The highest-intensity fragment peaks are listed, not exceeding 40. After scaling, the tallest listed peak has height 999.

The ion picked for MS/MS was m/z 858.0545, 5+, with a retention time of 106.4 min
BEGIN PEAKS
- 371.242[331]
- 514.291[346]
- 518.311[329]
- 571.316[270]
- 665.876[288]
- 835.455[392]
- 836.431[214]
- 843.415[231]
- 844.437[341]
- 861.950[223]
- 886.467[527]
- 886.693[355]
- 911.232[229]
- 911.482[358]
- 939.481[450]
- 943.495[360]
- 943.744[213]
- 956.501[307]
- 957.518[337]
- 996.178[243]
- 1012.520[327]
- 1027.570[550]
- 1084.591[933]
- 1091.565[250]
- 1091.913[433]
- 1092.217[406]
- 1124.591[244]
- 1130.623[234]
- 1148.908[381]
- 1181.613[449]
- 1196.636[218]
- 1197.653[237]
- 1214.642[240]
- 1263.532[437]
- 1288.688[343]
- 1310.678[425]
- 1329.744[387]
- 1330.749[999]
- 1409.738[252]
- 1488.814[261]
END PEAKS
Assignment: GVFNVEVVAVSSIHTQDPYLDKFFALVNALDEHLFPVR (60%)
Measured neutral mass: 4285.236 Da
Ion assignments: 371.242 y3; 518.311 y4; 835.455 y21+++; 1012.520 y8; 1091.565 y28+++; 1124.591 y29+++; 1196.636 y10; 1310.678 y11; 1409.738 y12

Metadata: Species: Homo sapiens. Experimental condition: material: anti-Flag immunoprecipitate from whole-cell lysate; extract: Flag affinity pull-down, SDS-PAGE gel bands. Protein cleavage by trypsin. Mass spectrometer: Q Exactive HF. Fragmentation method: HCD.